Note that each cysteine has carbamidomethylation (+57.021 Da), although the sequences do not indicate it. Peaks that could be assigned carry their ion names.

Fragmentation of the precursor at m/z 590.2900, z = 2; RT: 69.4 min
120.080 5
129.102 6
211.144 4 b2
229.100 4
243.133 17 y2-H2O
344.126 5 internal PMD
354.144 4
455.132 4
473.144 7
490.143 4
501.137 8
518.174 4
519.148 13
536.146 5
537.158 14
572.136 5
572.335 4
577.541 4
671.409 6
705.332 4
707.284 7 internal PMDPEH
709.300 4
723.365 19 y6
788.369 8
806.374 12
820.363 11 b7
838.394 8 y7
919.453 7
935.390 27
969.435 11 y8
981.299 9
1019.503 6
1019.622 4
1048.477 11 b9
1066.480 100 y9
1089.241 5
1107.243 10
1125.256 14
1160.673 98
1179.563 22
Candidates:
#1 IPMDPEHVEL | 0.99
Modifications: none | Molecular formula: C52H82N12O17S | Error: +1.1 ppm | Intensity explained: 37% | Cleavages seen: 6 of 9 | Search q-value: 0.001 | From protein: Male-enhanced antigen 1 (MEA1, Q16626) | Order not shown by the fragments: P5-H7, V8-E9

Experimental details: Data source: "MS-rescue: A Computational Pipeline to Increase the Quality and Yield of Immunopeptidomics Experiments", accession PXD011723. Organism(s): Homo sapiens. Note that the peptides were measured with no protease digestion. The instrument was Orbitrap Fusion Lumos.